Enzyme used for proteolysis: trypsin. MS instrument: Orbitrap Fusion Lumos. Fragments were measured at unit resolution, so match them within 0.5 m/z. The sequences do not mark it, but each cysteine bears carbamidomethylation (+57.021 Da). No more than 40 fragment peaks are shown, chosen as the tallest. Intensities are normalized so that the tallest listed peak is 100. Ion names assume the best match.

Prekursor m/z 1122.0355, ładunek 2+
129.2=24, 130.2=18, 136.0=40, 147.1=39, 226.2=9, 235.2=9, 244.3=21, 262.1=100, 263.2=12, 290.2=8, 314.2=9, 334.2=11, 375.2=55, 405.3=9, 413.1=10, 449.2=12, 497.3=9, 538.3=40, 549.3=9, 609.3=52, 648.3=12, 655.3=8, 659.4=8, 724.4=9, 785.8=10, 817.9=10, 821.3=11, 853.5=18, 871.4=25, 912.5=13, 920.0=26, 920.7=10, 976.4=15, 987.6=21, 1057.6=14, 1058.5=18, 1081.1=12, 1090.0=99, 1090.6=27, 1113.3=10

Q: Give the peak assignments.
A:
147.1 → y1
375.2 → y3
538.3 → y4
609.3 → y5
724.4 → y6
871.4 → y7
1057.6 → y9
920.0 → y17++
290.2 → b3
648.3 → b7
976.4 → b10
817.9 → b16++
129.2 → y1-H2O
262.1 → y2 or a3
853.5 → b17++ or y7-H2O
1113.3 → p-H2O++
136.0 → Imm-Y

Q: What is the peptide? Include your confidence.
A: AAM(+15.99)DSGVATRPIADFDAYIDK
Conf.: near certain

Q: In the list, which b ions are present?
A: b3, b7, b10 and b16.